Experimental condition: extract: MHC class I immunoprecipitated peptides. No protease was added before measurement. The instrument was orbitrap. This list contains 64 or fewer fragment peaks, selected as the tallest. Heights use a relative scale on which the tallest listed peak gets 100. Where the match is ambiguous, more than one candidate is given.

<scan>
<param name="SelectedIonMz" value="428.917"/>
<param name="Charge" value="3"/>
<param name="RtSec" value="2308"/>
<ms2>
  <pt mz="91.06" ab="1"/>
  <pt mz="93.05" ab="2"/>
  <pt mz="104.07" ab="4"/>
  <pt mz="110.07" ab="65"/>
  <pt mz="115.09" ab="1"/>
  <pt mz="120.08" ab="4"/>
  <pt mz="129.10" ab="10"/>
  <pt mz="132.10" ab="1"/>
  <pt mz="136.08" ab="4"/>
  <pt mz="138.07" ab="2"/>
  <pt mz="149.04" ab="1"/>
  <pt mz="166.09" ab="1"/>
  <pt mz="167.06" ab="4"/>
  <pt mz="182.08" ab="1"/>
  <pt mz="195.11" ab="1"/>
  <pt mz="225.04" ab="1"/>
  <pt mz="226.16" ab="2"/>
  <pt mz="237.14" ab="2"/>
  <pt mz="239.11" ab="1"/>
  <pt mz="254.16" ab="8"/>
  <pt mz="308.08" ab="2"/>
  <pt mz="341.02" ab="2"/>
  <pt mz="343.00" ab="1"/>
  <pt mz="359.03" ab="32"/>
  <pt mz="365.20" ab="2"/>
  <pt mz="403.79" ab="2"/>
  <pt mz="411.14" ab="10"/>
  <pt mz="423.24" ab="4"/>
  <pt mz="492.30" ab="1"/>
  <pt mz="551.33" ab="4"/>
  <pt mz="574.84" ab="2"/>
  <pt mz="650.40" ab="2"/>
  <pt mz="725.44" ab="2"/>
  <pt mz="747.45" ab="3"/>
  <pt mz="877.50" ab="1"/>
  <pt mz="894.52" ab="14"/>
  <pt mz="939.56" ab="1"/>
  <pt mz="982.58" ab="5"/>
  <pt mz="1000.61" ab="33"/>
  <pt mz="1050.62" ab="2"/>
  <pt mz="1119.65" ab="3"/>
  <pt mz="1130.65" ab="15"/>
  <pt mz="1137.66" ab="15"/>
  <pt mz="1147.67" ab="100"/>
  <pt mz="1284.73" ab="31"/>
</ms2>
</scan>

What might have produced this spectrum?
HPRPFVKTRF
Confidence: near certain

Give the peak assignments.
110.07 → H immonium
120.08 → F immonium
166.09 → y1
254.16 → PR internal
423.24 → y3
551.33 → y4
650.40 → y5
877.50 → y7-NH3
894.52 → y7
1050.62 → y8
1119.65 → b9
1130.65 → y9-NH3
1147.67 → y9
1284.73 → prec

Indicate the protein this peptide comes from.
Selenoprotein N (SELENON, Q9NZV5), residues 260 to 269.

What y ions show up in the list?
y1, y3, y4, y5, y7, y8 and y9.

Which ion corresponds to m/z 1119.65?
The annotation at m/z 1119.65 is b9, which stands for the first 9 residues (HPRPFVKTR), charge 1+.

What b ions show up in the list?
b9.